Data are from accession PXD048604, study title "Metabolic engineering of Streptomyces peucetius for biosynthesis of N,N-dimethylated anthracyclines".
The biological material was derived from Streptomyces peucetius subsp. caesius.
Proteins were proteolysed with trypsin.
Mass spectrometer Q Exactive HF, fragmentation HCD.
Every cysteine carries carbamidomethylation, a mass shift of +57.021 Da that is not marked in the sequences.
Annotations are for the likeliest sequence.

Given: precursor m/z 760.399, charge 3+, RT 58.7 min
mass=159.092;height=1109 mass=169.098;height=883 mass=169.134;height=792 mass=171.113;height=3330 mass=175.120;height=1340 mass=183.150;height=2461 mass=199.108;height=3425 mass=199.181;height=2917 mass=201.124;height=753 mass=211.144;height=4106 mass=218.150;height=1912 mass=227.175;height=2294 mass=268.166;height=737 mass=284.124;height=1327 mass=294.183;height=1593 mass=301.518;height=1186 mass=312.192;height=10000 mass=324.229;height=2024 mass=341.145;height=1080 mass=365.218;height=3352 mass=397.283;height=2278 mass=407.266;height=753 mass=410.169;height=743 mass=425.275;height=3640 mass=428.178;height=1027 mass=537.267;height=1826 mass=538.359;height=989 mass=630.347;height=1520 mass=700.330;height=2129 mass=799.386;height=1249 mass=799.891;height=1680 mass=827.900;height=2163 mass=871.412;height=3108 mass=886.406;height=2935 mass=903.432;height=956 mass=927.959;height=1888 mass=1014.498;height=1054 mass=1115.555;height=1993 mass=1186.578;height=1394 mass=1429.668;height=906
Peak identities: 159.09 = Imm-W, 169.10 = PA internal, 171.11 = a2, 183.15 = PL-CO internal, 199.11 = b2, 199.18 = LI-CO internal, 201.12 = y2-NH3, 211.14 = PL internal, 218.15 = y2, 227.18 = LI internal, 284.12 = PAD internal, 294.18 = b3-H2O, 312.19 = b3, 324.23 = PLI internal, 341.15 = GPAD internal, 365.22 = y3, 397.28 = a4, 407.27 = b4-H2O, 425.28 = b4, 537.27 = y5, 538.36 = b5, 700.33 = y6, 799.39 = y14²⁺, 799.89 = y14²⁺ 13C, 827.90 = y15²⁺, 871.41 = y16²⁺, 886.41 = y7, 927.96 = y17²⁺, 1014.50 = y8, 1115.56 = y9, 1186.58 = y10, 1429.67 = y12
ID: TPLIISGPADQATKWYGDFAK
How sure: 99%
Modified residues: none
Calculated monoisotopic mass: 2278.1634 Da
Intensity explained: 90%
Protein match: Protein translocase subunit SecA (secA, A0ABY6I8V9)
Position in protein: 219-239
Measured neutral mass: 2278.175 Da